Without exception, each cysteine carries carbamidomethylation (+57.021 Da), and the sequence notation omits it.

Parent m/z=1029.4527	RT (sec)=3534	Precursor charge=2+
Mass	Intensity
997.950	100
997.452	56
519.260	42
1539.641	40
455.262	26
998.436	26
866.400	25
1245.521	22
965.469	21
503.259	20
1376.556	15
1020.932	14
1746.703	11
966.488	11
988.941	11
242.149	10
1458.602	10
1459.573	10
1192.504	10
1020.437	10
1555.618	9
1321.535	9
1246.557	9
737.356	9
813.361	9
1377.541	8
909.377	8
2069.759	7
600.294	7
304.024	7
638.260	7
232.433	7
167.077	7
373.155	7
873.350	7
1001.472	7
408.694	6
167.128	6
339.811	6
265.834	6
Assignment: AAVAGETHEYTDMYPGM[+15.9949]AK
Match probability: 85%
Elemental formula: C88H132N22O31S2
Calculated monoisotopic mass: 2056.8870 Da
Precursor mass error: +1.9 ppm
Matched intensity: 67%
Bond coverage: 8 of 18
Precursor neutral mass: 2056.891 Da
Order taken from the database: A1-V3, G5-T7, Y10-D12, P15-K19
Marked peaks:
242.149  b3
373.155  int(PGM[+15.9949]A)
455.262  y5-CH4SO
519.260  y5
600.294  b7
737.356  b8
813.361  y7
866.400  b9
873.350  y15 2+
997.452  precursor-CH4SO 2+
997.950  precursor-CH4SO 2+ M+1
1020.437  precursor-H2O 2+
1020.932  precursor-NH3 2+
1192.504  y10
1245.521  b12
1321.535  y11
1376.556  b13
1458.602  y12
1539.641  b14

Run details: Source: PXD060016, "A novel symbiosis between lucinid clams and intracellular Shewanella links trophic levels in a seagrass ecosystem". Metaproteomic study of gill tissue from the lucinid clam Loripes orbiculatus collected in intertidal seagrass meadows at two sites, characterising the sulfur-oxidizing symbiont and a novel intracellular Shewanella symbiont. Twenty specimens (10 per site) were analysed. Sample details: organism: Loripes orbiculatus with symbionts (Candidatus Thiodiazotropha taylori, Shewanella sp.); material: gill tissue; setting: intertidal seagrass sediment. Proteolytic enzyme: trypsin. The fragmentation method was HCD, and the measurements were made on Q Exactive HF.